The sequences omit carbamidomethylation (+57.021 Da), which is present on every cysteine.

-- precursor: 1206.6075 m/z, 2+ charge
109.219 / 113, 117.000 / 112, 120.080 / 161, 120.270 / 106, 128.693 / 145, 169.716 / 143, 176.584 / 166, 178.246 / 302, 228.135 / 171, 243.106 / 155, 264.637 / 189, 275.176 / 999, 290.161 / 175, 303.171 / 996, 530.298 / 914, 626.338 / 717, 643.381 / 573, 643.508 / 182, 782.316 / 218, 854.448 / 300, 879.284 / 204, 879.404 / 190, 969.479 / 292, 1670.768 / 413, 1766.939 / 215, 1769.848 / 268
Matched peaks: 626.338 [y5]; 854.448 [y7 +ID]; 969.479 [y8 +D]; 1670.768 [y15]; 1769.848 [y16 +V]; 303.171 [b2 +(+26.02)-YL]; 530.298 [b4 +IN]; 643.381 [b5 +L]; 275.176 [a2]; 228.135 [int IN]
Likeliest peptide: (+26.02)-YLINLVNSNATVDDIDHLSNR (40%)
Neutral mass: 2411.200 Da

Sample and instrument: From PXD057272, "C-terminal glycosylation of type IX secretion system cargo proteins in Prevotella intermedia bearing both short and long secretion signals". Organism: Prevotella intermedia ATCC 25611 = DSM 20706. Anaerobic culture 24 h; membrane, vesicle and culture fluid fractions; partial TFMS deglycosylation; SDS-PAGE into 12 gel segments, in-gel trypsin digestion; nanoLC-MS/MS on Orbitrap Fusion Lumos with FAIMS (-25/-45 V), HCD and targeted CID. Experimental condition: strain: ATCC 25611; medium: brain-heart infusion and tryptic soy broth with hemin, vitamin K and cysteine; time: 24 h growth. Digestion: trypsin. Mass spectrometer used: Orbitrap Fusion Lumos.